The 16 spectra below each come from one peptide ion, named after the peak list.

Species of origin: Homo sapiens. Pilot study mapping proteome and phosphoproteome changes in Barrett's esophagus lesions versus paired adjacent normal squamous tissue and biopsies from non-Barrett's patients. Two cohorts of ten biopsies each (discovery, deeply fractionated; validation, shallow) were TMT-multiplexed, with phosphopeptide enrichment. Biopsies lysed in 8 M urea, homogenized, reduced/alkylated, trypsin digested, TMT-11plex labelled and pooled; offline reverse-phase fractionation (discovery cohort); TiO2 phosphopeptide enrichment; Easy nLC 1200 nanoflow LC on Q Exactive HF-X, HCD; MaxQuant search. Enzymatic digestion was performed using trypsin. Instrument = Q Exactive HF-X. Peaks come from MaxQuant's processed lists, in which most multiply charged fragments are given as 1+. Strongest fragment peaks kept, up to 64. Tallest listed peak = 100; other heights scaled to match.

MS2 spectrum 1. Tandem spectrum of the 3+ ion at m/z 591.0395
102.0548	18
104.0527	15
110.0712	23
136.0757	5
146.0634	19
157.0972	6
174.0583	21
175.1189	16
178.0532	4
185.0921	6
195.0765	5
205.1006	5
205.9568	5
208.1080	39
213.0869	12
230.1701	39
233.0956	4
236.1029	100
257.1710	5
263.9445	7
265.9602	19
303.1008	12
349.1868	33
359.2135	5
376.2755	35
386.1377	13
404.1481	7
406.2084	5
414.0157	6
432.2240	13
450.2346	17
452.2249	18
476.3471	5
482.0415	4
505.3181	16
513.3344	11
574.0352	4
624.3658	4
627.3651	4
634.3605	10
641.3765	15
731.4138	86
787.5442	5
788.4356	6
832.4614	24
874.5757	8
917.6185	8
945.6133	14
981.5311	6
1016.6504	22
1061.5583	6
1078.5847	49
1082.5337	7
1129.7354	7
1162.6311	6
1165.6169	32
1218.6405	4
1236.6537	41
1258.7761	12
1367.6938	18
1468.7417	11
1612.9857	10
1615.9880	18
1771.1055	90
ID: [TMT6plex]-K[TMT6plex]SISAALEHK[TMT6plex] - 0.90
From protein: Apolipoprotein B-100 (APOB, P04114)
Protein positions: 1958-1967
Annotation:
prec: 1771.1055
intact tag: 230.1701
y1: 376.2755
immonium H: 110.0712
b6: 1016.6504
immonium E: 102.0548
b5: 945.6133
b8: 1258.7761
y2: 513.3344
a5: 917.6185
b4: 874.5757
b7: 1129.7354
b3: 787.5442
y2^2: 257.1710
y3-H2O: 624.3658

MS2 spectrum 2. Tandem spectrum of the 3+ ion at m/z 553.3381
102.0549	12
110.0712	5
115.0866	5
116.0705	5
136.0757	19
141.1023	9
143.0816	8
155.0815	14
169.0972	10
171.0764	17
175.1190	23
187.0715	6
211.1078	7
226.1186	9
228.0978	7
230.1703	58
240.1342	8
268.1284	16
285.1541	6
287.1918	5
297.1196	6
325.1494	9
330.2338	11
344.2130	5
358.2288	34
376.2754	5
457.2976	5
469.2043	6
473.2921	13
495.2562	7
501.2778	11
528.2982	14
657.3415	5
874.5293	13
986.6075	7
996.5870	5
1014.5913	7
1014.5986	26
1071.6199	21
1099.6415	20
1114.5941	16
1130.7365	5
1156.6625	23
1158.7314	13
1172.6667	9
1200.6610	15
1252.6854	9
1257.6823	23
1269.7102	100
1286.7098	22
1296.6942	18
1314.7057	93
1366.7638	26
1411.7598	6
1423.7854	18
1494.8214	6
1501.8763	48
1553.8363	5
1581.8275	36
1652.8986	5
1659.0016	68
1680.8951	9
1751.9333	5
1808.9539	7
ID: [TMT6plex]-NLLK[TMT6plex]TEPTQR - 0.90
From protein: MAP kinase-activated protein kinase 2 (MAPKAPK2, P49137)
Protein positions: 304-313
Annotation:
intact tag: 230.1703
y1: 175.1190
y7-NH3: 1071.6199
immonium E: 102.0549
y4: 501.2778
b2: 457.2976
b1: 344.2130

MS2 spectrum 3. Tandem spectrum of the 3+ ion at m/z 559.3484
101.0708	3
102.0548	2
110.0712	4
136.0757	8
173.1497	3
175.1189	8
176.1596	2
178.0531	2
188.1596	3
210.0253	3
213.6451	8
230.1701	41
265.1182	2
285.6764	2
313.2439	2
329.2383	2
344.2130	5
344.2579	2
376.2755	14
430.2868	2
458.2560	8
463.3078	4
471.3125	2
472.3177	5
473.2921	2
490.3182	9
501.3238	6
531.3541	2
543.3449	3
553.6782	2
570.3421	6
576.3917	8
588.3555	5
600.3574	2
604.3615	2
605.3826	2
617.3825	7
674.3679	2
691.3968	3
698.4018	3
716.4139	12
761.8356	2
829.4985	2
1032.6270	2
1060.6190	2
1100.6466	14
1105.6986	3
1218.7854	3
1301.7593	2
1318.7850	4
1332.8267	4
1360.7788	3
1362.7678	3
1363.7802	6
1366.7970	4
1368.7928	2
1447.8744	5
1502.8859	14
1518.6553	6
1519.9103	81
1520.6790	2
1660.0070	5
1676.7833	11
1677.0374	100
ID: [TMT6plex]-NNIGK[TMT6plex]DLSK[TMT6plex] - 0.90
Annotation:
intact tag: 230.1701
b6: 1100.6466
y1: 376.2755
y3: 576.3917
b2: 458.2560
b1: 344.2130
y2: 463.3078
y8: 1332.8267
y6: 1105.6986
y7: 1218.7854
a3: 543.3449
prec-NH3^3: 553.6782

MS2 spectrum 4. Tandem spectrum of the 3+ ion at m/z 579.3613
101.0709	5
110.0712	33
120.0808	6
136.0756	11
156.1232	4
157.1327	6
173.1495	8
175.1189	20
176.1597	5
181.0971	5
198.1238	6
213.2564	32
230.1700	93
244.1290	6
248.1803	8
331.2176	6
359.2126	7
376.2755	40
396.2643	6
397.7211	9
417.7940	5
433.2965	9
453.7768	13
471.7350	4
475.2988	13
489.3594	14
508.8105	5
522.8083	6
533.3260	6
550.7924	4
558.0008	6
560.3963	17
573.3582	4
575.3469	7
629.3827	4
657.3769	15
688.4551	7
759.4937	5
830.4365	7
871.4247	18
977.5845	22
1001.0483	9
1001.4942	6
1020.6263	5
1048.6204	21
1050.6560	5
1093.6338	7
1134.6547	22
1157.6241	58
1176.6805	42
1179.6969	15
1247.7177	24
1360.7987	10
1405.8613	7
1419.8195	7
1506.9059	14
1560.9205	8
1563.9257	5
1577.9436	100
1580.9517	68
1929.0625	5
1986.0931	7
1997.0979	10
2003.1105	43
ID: [TMT6plex]-TK[TMT6plex]MSAAQALK[TMT6plex] - 0.99
From protein: Plectin (PLEC, Q15149)
Protein positions: 4503-4512
Annotation:
intact tag: 230.1700
b7: 1176.6805
y1: 376.2755
b8: 1247.7177
b5: 977.5845
b6: 1048.6204
y3: 560.3963
y2: 489.3594
b4^2: 453.7768
b9: 1360.7987
y9: 1405.8613
y4: 688.4551
b1: 331.2176
immonium Q: 101.0709
a6: 1020.6263
y5: 759.4937
prec-H2O^3: 573.3582

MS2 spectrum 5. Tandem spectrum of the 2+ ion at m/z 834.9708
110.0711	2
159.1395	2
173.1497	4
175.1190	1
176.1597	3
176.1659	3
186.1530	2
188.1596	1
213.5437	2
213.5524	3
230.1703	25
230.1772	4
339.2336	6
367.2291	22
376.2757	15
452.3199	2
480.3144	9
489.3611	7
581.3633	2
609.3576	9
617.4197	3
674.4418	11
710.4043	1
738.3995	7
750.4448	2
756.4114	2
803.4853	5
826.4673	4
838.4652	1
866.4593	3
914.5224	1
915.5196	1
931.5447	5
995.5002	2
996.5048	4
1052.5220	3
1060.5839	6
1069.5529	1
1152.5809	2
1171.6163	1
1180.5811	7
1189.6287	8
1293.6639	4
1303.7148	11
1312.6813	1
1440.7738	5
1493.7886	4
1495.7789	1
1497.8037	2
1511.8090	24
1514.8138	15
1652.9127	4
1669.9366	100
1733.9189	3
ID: [TMT6plex]-HLEEQEGQLK[TMT6plex] - 0.99
From protein: Involucrin (IVL, P07476)
Protein positions: 432-441
Annotation:
intact tag: 230.1703
b1: 367.2291
y1: 376.2757
y4: 674.4418
b3: 609.3576
b2: 480.3144
y8: 1189.6287
y2: 489.3611
b8: 1180.5811
b4: 738.3995
y7: 1060.5839
a1: 339.2336
y6: 931.5447
y5: 803.4853
b9: 1293.6639
b5: 866.4593
b7: 1052.5220
y3: 617.4197
immonium H: 110.0711
b6: 995.5002
a8: 1152.5809
a2: 452.3199
a3: 581.3633
y8-H2O: 1171.6163
a4: 710.4043
a5: 838.4652
y6-NH3: 914.5224

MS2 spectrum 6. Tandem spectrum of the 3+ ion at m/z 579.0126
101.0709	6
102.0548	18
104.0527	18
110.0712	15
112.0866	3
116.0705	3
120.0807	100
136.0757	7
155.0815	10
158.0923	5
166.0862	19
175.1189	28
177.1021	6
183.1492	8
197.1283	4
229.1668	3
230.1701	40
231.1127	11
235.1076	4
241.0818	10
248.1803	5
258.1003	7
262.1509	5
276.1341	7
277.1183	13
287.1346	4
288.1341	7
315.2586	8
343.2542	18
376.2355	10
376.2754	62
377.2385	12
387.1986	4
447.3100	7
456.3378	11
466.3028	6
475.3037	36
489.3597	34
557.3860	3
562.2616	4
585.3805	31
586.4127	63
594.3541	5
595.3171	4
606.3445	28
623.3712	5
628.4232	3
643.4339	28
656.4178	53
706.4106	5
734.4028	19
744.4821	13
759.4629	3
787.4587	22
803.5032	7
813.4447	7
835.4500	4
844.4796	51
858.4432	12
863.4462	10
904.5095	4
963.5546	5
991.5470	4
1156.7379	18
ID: [TMT6plex]-IIEAMGFTGPLK[TMT6plex] - 0.99
From protein: Ubiquinol-cytochrome c reductase complex assembly factor 1 (UQCC1, Q9NVA1)
Protein positions: 96-107
Annotation:
immonium F: 120.0807
y3: 586.4127
y1: 376.2754
b4: 656.4178
b6: 844.4796
intact tag: 230.1701
y2: 489.3597
b3: 585.3805
y4: 643.4339
b5: 787.4587
b1: 343.2542
immonium M: 104.0527
immonium E: 102.0548
y5: 744.4821
b2: 456.3378
internal GP: 155.0815
a1: 315.2586
a7: 963.5546
b7: 991.5470
a3: 557.3860
a5: 759.4629
a4: 628.4232

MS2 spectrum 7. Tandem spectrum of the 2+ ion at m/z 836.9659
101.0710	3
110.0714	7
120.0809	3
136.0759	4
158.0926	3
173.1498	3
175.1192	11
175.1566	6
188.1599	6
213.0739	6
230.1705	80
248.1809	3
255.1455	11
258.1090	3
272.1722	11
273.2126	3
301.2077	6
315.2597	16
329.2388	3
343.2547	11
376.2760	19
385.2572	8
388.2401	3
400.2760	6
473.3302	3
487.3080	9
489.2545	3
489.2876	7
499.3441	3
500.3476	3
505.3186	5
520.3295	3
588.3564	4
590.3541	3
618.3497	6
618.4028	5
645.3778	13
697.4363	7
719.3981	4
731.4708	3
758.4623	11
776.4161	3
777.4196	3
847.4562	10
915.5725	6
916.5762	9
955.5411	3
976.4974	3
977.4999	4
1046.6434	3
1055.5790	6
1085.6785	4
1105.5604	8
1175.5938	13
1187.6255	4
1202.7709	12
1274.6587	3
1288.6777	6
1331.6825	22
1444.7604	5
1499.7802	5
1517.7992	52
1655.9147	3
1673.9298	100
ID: [TMT6plex]-IGSMTGAEQALLPR - 0.99
From protein: Anion exchange protein 2 (SLC4A2, P04920)
Protein positions: 241-254
Annotation:
intact tag: 230.1705
a1: 315.2597
b10: 1175.5938
b1: 343.2547
y2: 272.1722
y1: 175.1192
y2-NH3: 255.1455
b7: 847.4562
b3: 487.3080
y3: 385.2572
y6: 697.4363
b11: 1288.6777
y10: 1055.5790
b4: 618.3497
b2: 400.2760
b5: 719.3981
immonium Q: 101.0710
internal GAE: 258.1090
b8: 976.4974
a4: 590.3541
b6: 776.4161
y1-NH3: 158.0926

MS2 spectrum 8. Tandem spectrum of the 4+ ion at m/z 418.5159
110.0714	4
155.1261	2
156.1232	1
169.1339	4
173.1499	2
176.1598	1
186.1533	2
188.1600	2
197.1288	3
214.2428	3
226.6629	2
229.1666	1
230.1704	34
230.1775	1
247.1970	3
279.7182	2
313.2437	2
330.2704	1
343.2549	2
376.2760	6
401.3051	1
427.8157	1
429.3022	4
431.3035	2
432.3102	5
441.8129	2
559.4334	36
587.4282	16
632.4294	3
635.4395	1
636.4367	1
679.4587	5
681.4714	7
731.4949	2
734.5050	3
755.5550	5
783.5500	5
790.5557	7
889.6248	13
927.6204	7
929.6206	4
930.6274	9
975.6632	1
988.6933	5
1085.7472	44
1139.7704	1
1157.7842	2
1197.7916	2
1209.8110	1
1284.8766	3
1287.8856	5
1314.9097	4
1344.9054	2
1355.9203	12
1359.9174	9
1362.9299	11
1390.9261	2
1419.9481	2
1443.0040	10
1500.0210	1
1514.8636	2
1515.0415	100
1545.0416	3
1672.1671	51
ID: [TMT6plex]-LHSEIK[TMT6plex]EK[TMT6plex] - 0.90
From protein: Early endosome antigen 1 (EEA1, Q15075)
Protein positions: 1218-1225
Annotation:
intact tag: 230.1704
y1: 376.2760
immonium H: 110.0714
b1: 343.2549
y4: 975.6632

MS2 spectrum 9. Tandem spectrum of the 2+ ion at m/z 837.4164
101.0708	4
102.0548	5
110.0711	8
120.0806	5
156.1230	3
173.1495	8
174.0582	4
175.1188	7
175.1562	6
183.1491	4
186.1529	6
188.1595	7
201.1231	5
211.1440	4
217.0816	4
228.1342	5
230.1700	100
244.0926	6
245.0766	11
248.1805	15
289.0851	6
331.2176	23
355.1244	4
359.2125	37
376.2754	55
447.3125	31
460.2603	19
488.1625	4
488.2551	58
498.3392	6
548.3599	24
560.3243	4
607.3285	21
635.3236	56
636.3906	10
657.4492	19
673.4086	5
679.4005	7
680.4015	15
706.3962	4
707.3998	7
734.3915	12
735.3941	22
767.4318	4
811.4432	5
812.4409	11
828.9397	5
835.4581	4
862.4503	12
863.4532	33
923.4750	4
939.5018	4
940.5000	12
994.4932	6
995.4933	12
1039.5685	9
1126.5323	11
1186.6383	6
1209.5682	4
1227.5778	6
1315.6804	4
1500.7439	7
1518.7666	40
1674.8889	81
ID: [Acetyl]-MDEQDLNEPLAK[TMT6plex] - 0.90
From protein: Sarcolemmal membrane-associated protein (SLMAP, Q14BN4)
Protein positions: 467-478
Annotation:
intact tag: 230.1700
y1: 376.2754
y2: 447.3125
y4: 657.4492
b2: 289.0851
immonium E: 102.0548
b1: 174.0582
immonium Q: 101.0708

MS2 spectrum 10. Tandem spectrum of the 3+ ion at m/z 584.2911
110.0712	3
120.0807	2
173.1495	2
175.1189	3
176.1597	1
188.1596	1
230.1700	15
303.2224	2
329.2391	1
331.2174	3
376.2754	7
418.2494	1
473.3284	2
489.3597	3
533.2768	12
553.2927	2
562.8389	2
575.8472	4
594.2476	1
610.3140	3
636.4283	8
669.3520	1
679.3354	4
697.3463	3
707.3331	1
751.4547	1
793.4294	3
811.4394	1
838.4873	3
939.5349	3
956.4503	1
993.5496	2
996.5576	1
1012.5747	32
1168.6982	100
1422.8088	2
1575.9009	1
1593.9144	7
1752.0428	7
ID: [TMT6plex]-AHDGSVFTLC[Carbamidomethyl]QMR - 0.90
From protein: Echinoderm microtubule-associated protein-like 4 (EML4, Q9HC35)
Protein positions: 507-519
Annotation:
intact tag: 230.1700
b5-H2O: 679.3354
b5: 697.3463
y1: 175.1189
b4: 610.3140
immonium H: 110.0712
immonium F: 120.0807
b3: 553.2927
a5: 669.3520
y4: 594.2476
y5: 707.3331

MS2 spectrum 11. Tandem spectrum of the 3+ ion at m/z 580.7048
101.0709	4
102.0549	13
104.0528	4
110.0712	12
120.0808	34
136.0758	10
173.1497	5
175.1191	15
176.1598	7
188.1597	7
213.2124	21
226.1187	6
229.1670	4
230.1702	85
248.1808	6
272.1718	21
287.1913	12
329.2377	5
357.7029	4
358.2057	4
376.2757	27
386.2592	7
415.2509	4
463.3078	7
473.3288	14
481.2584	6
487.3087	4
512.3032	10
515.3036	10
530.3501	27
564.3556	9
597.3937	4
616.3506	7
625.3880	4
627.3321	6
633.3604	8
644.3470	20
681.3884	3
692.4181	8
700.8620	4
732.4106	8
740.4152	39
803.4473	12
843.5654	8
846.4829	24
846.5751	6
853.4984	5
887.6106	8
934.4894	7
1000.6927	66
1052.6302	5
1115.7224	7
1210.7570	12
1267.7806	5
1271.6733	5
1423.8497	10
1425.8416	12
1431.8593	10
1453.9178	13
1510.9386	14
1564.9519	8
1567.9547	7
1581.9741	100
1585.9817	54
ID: [TMT6plex]-GPQIDIK[TMT6plex]GPK[TMT6plex] - 0.99
From protein: Protein AHNAK2 (AHNAK2, Q8IVF2)
Protein positions: 3243-3252
Annotation:
intact tag: 230.1702
y5: 1000.6927
b5: 740.4152
y1: 376.2757
y3: 530.3501
y2: 473.3288
y9: 1453.9178
b7: 1210.7570
b1: 287.1913
b3: 512.3032
y4: 887.6106
y6: 1115.7224
b6: 853.4984
b8: 1267.7806
b4: 625.3880
immonium Q: 101.0709
a4: 597.3937

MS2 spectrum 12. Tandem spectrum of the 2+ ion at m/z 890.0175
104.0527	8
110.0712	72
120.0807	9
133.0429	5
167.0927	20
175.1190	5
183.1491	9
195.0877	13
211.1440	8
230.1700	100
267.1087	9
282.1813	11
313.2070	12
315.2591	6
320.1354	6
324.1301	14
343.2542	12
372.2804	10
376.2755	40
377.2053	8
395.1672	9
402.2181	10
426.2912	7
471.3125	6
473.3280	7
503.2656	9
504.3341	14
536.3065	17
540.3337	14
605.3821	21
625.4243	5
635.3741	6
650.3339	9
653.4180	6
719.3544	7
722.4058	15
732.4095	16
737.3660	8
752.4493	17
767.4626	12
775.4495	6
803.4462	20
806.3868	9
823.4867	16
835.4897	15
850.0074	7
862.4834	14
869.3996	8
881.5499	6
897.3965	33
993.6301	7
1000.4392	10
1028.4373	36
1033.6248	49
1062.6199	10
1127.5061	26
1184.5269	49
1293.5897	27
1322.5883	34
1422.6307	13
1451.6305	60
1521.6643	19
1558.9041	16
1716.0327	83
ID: [TMT6plex]-M[Oxidation]ININILSVC[Carbamidomethyl]K[TMT6plex] - 0.90
From protein: Very-long-chain 3-oxoacyl-CoA reductase (HSD17B12, Q53GQ0)
Protein positions: 157-167
Annotation:
intact tag: 230.1700
y1: 376.2755
y2: 536.3065
y4: 722.4058
y5: 835.4897
b3-CH4SO: 540.3337
b5-CH4SO: 767.4626
y7: 1062.6199
b1: 377.2053
immonium M: 104.0527
b2-CH4SO: 426.2912
b7-CH4SO: 993.6301
y3: 635.3741
b4-CH4SO: 653.4180
immonium C(cam): 133.0429

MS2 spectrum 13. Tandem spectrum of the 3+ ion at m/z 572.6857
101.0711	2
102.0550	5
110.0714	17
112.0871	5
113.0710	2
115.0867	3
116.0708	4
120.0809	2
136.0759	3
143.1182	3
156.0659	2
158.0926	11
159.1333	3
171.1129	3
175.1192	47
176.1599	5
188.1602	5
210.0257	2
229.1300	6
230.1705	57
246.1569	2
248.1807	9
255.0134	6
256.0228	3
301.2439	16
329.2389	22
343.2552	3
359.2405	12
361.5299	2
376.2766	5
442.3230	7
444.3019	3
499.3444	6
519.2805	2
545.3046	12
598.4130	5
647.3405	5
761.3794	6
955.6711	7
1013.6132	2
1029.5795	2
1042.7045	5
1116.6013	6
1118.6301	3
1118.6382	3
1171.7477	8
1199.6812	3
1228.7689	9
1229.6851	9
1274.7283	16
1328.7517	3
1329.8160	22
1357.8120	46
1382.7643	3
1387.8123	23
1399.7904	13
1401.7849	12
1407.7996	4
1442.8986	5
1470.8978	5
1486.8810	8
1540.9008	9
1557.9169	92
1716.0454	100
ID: [TMT6plex]-VIGVK[TMT6plex]SEGEIAR - 0.99
From protein: Rab GDP dissociation inhibitor beta (GDI2, P50395)
Protein positions: 265-276
Annotation:
prec: 1716.0454
intact tag: 230.1705
y1: 175.1192
b9: 1357.8120
y11: 1387.8123
a9: 1329.8160
b1: 329.2389
y10: 1274.7283
a1: 301.2439
y5: 545.3046
y3: 359.2405
y1-NH3: 158.0926
b8: 1228.7689
b7: 1171.7477
b5: 955.6711
b2: 442.3230
b3: 499.3444
y2-NH3: 229.1300
y7: 761.3794
a10: 1442.8986
immonium E: 102.0550
b10: 1470.8978
immonium R-NH3: 112.0871
b4: 598.4130
b6: 1042.7045
y8: 1118.6382
y2: 246.1569

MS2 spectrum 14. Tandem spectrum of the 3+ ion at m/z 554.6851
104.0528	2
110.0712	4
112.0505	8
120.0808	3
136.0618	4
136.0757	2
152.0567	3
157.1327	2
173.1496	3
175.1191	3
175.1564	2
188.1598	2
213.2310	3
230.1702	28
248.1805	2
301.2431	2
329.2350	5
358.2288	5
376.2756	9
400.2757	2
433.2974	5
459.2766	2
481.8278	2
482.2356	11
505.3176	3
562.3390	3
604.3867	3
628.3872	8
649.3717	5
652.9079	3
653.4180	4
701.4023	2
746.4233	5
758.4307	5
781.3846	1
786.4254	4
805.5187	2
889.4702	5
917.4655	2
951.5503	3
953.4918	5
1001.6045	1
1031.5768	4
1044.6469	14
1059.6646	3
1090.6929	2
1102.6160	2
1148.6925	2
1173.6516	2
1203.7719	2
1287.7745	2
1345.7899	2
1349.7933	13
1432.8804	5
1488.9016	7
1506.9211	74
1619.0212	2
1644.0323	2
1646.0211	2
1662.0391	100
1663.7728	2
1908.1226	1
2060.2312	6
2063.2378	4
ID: [TMT6plex]-QTLEK[TMT6plex]VEK[TMT6plex] - 0.90
From protein: Leucine-rich PPR motif-containing protein, mitochondrial (LRPPRC, P42704)
Protein positions: 288-295
Annotation:
prec: 1662.0391
intact tag: 230.1702
y1: 376.2756
b1: 358.2288
y2: 505.3176
y3: 604.3867
y7^2: 652.9079
b4: 701.4023
b2: 459.2766
y6: 1203.7719
y5: 1090.6929

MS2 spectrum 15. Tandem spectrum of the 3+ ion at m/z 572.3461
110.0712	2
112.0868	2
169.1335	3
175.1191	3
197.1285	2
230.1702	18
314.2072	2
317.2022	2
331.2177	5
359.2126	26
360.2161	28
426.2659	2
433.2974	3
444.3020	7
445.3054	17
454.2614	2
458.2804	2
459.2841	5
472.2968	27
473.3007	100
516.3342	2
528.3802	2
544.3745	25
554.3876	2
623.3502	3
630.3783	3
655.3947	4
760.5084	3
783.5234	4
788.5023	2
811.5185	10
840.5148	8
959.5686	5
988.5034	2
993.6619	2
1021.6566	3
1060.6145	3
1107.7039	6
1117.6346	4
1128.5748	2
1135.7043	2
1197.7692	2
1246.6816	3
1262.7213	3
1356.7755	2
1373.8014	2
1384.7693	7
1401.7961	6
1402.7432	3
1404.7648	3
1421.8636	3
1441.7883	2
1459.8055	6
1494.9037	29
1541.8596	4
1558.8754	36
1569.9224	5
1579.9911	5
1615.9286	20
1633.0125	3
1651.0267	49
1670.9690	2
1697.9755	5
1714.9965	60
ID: [TMT6plex]-SHK[TMT6plex]PLNM[Oxidation]GK[TMT6plex] - 0.90
Annotation:
intact tag: 230.1702
b3: 811.5185
y6-CH4SO: 840.5148
a6: 1107.7039
a3: 783.5234
y2: 433.2974
b5: 1021.6566
y4-CH4SO: 630.3783
a5: 993.6619
b6: 1135.7043
y3-CH4SO: 516.3342
immonium H: 110.0712
y7-CH4SO: 1197.7692
b1: 317.2022
a2: 426.2659
b2: 454.2614

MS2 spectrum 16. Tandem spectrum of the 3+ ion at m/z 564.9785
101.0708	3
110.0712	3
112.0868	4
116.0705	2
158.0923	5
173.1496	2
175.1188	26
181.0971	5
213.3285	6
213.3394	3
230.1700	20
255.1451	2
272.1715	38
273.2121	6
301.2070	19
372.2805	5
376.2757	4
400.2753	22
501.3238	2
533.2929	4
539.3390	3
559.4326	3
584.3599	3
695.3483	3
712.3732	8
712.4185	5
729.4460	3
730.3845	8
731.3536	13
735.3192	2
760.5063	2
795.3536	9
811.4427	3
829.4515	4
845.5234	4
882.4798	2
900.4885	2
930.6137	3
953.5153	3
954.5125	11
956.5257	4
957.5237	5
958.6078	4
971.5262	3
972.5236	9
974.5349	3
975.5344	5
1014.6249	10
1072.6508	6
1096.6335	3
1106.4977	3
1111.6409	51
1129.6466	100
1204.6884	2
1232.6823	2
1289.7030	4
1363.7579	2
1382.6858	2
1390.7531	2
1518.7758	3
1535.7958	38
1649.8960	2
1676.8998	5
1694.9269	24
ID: [TMT6plex]-K[TMT6plex]NSGLNC[Carbamidomethyl]GTQR - 0.90
From protein: Transcriptional repressor NF-X1 (NFX1, Q12986)
Protein positions: 26-36
Annotation:
y1: 175.1188
intact tag: 230.1700
b6: 1072.6508
y1-NH3: 158.0923
b5: 958.6078
immonium R-NH3: 112.0868
b4: 845.5234
b8: 1289.7030
a5: 930.6137
a1: 559.4326
immonium Q: 101.0708
y10: 1106.4977
a3: 760.5063
b7: 1232.6823
y6: 735.3192
b9: 1390.7531
a7: 1204.6884